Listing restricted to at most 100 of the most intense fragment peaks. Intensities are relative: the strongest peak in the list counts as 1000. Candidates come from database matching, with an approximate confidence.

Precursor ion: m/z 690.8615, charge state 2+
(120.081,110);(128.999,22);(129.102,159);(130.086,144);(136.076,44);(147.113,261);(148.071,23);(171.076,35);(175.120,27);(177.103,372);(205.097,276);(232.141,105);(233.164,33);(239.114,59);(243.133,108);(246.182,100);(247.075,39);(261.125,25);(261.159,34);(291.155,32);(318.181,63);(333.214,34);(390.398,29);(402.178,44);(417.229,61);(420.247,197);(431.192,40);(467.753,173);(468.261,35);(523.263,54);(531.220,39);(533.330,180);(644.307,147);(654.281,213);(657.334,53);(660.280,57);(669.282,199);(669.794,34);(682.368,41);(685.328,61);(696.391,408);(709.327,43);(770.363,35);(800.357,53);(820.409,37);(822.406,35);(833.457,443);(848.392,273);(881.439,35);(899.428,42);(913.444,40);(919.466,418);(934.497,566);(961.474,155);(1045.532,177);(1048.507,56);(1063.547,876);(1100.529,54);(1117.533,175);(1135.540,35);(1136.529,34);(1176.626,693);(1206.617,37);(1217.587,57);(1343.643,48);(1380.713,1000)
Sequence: GFIETHYISSVK - almost certain
Mods: none; Formula: C64H97N15O19; Intensity explained: 78%; Backbone bonds with an ion: 10 of 11; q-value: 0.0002; Taxon: Trichoplusia ni; Stretches of unproven order: G1-F2
Fragment matches: 1380.71 = precursor+, 1063.55 = y9+, 1176.63 = y10+, 934.50 = y8+, 833.46 = y7+, 696.39 = y6+, 177.10 = a2+, 205.10 = b2+, 848.39 = b7+, 147.11 = y1+, 420.25 = y4+, 533.33 = y5+, 1045.53 = y9-H2O+, 1117.53 = b10-H2O+, 467.75 = y8++, 129.10 = y1-H2O+, 961.47 = b8+, 130.09 = y1-NH3+, 120.08 = imm F, 243.13 = internal IE, 246.18 = y2+, 318.18 = b3+, 685.33 = b6+, 417.23 = y7++, 239.11 = internal TH, 1048.51 = b9+, 523.26 = y9-H2O++, 657.33 = a6+, 136.08 = imm Y, 402.18 = internal THY, 531.22 = internal ETHY, 1135.54 = b10+, 261.16 = internal FI, 333.21 = y3+, 233.16 = internal FI-CO

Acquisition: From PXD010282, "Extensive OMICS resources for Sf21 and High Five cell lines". Species listed for the study: Spodoptera frugiperda and Trichoplusia ni. Experimental condition: strain: High Five; material: cells; extract: tryptic peptides, high pH reversed-phase prefractionated; method: MaxQuant Andromeda peak list, HCD FTMS. Enzyme: trypsin. Charge deconvolution was applied to those fragments whose charge was readable.